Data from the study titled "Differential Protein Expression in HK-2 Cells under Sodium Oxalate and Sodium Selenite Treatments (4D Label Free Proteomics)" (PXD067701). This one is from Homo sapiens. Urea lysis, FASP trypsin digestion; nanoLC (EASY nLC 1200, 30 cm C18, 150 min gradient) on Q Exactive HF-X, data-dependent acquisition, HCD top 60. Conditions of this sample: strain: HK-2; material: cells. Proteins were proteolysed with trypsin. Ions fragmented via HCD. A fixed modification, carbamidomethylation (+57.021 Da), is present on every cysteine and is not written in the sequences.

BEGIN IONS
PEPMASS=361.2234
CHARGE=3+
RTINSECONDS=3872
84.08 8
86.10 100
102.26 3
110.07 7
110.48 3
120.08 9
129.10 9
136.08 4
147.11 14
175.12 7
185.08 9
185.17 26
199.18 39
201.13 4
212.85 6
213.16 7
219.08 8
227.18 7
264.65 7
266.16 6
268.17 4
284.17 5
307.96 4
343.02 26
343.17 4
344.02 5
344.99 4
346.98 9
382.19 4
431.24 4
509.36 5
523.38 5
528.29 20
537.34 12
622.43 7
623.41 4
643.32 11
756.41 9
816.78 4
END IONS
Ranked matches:
* VILIDPFHK, probability 99%
PTMs: none
Elemental formula: C53H84N12O12
Monoisotopic mass: 1080.6332 Da
Bonds covered: 7 of 8
Species: Homo sapiens
Observed mass: 1080.648 Da
Cleavage: one end was not made by the enzyme
Order taken from the database: V1-I2
Fragment matches: 84.08 Imm-K-NH3 | 86.10 Imm-L/I | 110.07 Imm-H | 120.08 Imm-F | 129.10 y(1)-H2O | 147.11 y(1) | 185.17 a(2) | 199.18 int. IL-CO | 213.16 b(2) | 227.18 int. IL | 264.65 y(4)²⁺ | 266.16 y(2)-H2O | 284.17 y(2) | 382.19 int. PFH | 431.24 y(3) | 528.29 y(4) | 643.32 y(5) | 756.41 y(6)